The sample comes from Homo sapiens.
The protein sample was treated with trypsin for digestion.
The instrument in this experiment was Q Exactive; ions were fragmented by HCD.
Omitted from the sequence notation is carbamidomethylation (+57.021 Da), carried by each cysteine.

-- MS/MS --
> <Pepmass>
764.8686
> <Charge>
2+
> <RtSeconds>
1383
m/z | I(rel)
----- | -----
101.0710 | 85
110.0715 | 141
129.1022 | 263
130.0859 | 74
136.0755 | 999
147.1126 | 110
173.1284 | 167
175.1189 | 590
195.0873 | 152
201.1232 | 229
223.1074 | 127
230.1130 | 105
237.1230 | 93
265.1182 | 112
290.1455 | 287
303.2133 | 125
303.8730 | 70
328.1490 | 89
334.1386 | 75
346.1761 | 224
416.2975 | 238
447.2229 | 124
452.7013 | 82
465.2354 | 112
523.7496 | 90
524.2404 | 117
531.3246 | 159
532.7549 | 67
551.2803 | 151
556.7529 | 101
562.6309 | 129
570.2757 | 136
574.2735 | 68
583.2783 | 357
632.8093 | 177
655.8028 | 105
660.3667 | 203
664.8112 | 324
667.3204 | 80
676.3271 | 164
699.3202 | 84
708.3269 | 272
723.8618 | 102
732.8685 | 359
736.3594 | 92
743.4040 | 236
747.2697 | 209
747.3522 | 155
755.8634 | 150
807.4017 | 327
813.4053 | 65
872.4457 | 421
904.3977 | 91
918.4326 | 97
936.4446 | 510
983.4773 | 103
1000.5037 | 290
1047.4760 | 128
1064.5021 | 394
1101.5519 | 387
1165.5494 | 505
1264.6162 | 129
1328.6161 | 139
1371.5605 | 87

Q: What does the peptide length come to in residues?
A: The peptide has 12 residues.

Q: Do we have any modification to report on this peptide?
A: Yes, it is modified: deamidation on Q6 and oxidation on M7.

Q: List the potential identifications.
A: LSYTQQ[Deamidated]M[Oxidation]EDLKR
Match probability: 99%

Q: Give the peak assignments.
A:
136.0755  Imm-Y
175.1189  y1
936.4446  y7
1165.5494  y9
872.4457  y7-CH4SO
1064.5021  y8
1101.5519  y9-CH4SO
732.8685  parent-CH4SO++
583.2783  y9++
807.4017  y6
664.8112  y10++
1000.5037  y8-CH4SO
708.3269  y11++
416.2975  y3
743.4040  y6-CH4SO
201.1232  b2
346.1761  b3-H2O
660.3667  y5
632.8093  y10-CH4SO++
173.1284  a2
676.3271  y11-CH4SO++
531.3246  y4
551.2803  y9-CH4SO++
755.8634  parent-H2O++
1328.6161  y10
1264.6162  y10-CH4SO
1047.4760  y8-NH3
303.2133  y2
447.2229  b4-H2O
524.2404  y8-NH3++
265.1182  YT internal
465.2354  b4
230.1130  TQ internal
655.8028  y10-H2O++
918.4326  y7-H2O
237.1230  YT-CO internal
523.7496  y8-H2O++
101.0710  Imm-Q
699.3202  y11-H2O++
574.2735  y9-H2O++
532.7549  y8++